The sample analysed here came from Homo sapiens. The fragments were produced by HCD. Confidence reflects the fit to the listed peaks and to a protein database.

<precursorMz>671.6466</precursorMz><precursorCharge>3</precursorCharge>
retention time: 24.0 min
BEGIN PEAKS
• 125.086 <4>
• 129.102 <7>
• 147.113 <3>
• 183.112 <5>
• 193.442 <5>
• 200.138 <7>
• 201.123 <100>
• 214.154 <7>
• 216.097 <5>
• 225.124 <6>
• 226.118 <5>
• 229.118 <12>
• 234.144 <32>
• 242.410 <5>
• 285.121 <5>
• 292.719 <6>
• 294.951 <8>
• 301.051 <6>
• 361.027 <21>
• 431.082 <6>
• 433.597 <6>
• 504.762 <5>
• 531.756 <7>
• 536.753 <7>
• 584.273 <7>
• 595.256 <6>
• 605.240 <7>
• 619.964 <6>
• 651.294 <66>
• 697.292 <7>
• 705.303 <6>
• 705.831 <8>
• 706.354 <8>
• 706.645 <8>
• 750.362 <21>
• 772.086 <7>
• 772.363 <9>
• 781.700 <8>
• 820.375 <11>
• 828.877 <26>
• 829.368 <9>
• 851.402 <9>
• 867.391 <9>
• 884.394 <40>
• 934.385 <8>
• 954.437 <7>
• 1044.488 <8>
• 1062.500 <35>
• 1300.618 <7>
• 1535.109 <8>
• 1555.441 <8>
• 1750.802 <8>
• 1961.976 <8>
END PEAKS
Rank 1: N[Deamidated]LQNNQHTPNTVSQSDSK, strong
Mods: deamidation on N1
Formula: C80H129N27O34
Monoisotopic mass: 2011.9195 Da
Precursor mass error: -0.8 ppm
Explained intensity: 61%
Cleavages seen: 9 of 17
Neutral mass: 2011.918 Da
Annotated peaks: 129.102 y1-H2O; 147.113 y1; 201.123 a2; 216.097 int NT; 229.118 b2; 234.144 y2; 531.756 y10++; 651.294 y6; 705.831 y13-H2O++; 750.362 y7; 820.375 y15-NH3++; 828.877 y15++; 851.402 y8; 884.394 y16-NH3++; 1044.488 y10-H2O; 1062.500 y10; 1300.618 y12